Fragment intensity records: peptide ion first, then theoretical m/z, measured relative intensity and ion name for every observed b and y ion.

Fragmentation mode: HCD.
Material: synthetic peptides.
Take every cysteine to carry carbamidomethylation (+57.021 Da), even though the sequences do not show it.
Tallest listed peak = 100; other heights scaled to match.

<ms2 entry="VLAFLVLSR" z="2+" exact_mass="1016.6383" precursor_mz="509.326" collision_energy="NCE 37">
<peakList>
<p productMz="918.577" height="14" ann="y8"/>
<p productMz="805.493" height="100" ann="y7"/>
<p productMz="734.456" height="35" ann="y6"/>
<p productMz="587.388" height="33" ann="y5"/>
<p productMz="474.303" height="55" ann="y4"/>
<p productMz="431.265" height="10" ann="b4"/>
<p productMz="375.235" height="34" ann="y3"/>
<p productMz="284.197" height="31" ann="b3"/>
<p productMz="262.151" height="8" ann="y2"/>
<p productMz="213.160" height="50" ann="b2"/>
<p productMz="175.119" height="20" ann="y1"/>
</peakList>
</ms2>

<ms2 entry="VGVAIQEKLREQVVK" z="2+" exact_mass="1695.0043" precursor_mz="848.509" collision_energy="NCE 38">
<peakList>
<p productMz="1450.838" height="4" ann="b13"/>
<p productMz="1440.853" height="19" ann="y12"/>
<p productMz="1369.816" height="30" ann="y11"/>
<p productMz="1351.769" height="12" ann="b12"/>
<p productMz="1256.732" height="76" ann="y10"/>
<p productMz="1223.711" height="10" ann="b11"/>
<p productMz="1128.674" height="49" ann="y9"/>
<p productMz="999.631" height="30" ann="y8"/>
<p productMz="938.567" height="5" ann="b9"/>
<p productMz="871.536" height="27" ann="y7"/>
<p productMz="758.452" height="15" ann="y6"/>
<p productMz="725.922" height="7" ann="b13 2+"/>
<p productMz="720.930" height="5" ann="y12 2+"/>
<p productMz="685.412" height="6" ann="y11 2+"/>
<p productMz="676.388" height="15" ann="b12 2+"/>
<p productMz="628.870" height="4" ann="y10 2+"/>
<p productMz="612.359" height="7" ann="b11 2+"/>
<p productMz="602.351" height="4" ann="y5"/>
<p productMz="473.308" height="3" ann="y4"/>
<p productMz="440.287" height="6" ann="b5"/>
<p productMz="345.250" height="6" ann="y3"/>
<p productMz="327.203" height="69" ann="b4"/>
<p productMz="256.166" height="100" ann="b3"/>
<p productMz="246.181" height="25" ann="y2"/>
<p productMz="157.097" height="30" ann="b2"/>
<p productMz="147.113" height="35" ann="y1"/>
</peakList>
</ms2>

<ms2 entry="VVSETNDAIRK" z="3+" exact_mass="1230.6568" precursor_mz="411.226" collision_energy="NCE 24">
<peakList>
<p productMz="817.453" height="8" ann="y7"/>
<p productMz="716.405" height="4" ann="y6"/>
<p productMz="602.362" height="2" ann="y5"/>
<p productMz="566.801" height="23" ann="y10 2+"/>
<p productMz="517.267" height="100" ann="y9 2+"/>
<p productMz="487.335" height="3" ann="y4"/>
<p productMz="473.751" height="4" ann="y8 2+"/>
<p productMz="416.298" height="2" ann="y3"/>
<p productMz="409.230" height="10" ann="y7 2+"/>
<p productMz="303.214" height="2" ann="y2"/>
<p productMz="199.144" height="10" ann="b2"/>
</peakList>
</ms2>

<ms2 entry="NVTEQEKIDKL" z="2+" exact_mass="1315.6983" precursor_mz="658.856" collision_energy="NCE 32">
<peakList>
<p productMz="1103.594" height="100" ann="y9"/>
<p productMz="1057.516" height="14" ann="b9"/>
<p productMz="1002.547" height="22" ann="y8"/>
<p productMz="942.489" height="8" ann="b8"/>
<p productMz="873.504" height="16" ann="y7"/>
<p productMz="745.445" height="8" ann="y6"/>
<p productMz="701.310" height="6" ann="b6"/>
<p productMz="616.403" height="12" ann="y5"/>
<p productMz="601.835" height="6" ann="y10 2+"/>
<p productMz="552.301" height="34" ann="y9 2+"/>
<p productMz="488.308" height="6" ann="y4"/>
<p productMz="375.224" height="10" ann="y3"/>
<p productMz="315.166" height="8" ann="b3"/>
<p productMz="260.197" height="16" ann="y2"/>
<p productMz="214.119" height="50" ann="b2"/>
<p productMz="132.102" height="4" ann="y1"/>
</peakList>
</ms2>

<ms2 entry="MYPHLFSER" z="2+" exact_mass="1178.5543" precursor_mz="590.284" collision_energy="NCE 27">
<peakList>
<p productMz="885.458" height="19" ann="y7"/>
<p productMz="788.405" height="4" ann="y6"/>
<p productMz="651.346" height="9" ann="y5"/>
<p productMz="538.262" height="6" ann="y4"/>
<p productMz="529.223" height="1" ann="b4"/>
<p productMz="524.764" height="5" ann="y8 2+"/>
<p productMz="443.233" height="100" ann="y7 2+"/>
<p productMz="394.706" height="10" ann="y6 2+"/>
<p productMz="391.194" height="1" ann="y3"/>
<p productMz="295.111" height="6" ann="b2"/>
<p productMz="175.119" height="1" ann="y1"/>
</peakList>
</ms2>

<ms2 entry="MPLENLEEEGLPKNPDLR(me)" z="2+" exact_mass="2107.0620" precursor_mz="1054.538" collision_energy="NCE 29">
<peakList>
<p productMz="1806.858" height="23" ann="b16"/>
<p productMz="1637.849" height="6" ann="y14"/>
<p productMz="1523.806" height="6" ann="y13"/>
<p productMz="1410.722" height="23" ann="y12"/>
<p productMz="1281.680" height="17" ann="y11"/>
<p productMz="1255.588" height="23" ann="b11"/>
<p productMz="1152.637" height="21" ann="y10"/>
<p productMz="1085.482" height="8" ann="b9"/>
<p productMz="1023.595" height="25" ann="y9"/>
<p productMz="989.018" height="19" ann="y17 2+"/>
<p productMz="956.439" height="6" ann="b8"/>
<p productMz="940.492" height="4" ann="y16 2+"/>
<p productMz="883.950" height="16" ann="y15 2+"/>
<p productMz="853.489" height="97" ann="y7"/>
<p productMz="827.397" height="14" ann="b7"/>
<p productMz="819.428" height="18" ann="y14 2+"/>
<p productMz="698.354" height="6" ann="b6"/>
<p productMz="628.341" height="17" ann="y5"/>
<p productMz="585.270" height="5" ann="b5"/>
<p productMz="514.298" height="26" ann="y4"/>
<p productMz="471.227" height="6" ann="b4"/>
<p productMz="342.185" height="6" ann="b3"/>
<p productMz="302.219" height="100" ann="y2"/>
<p productMz="189.135" height="4" ann="y1"/>
</peakList>
</ms2>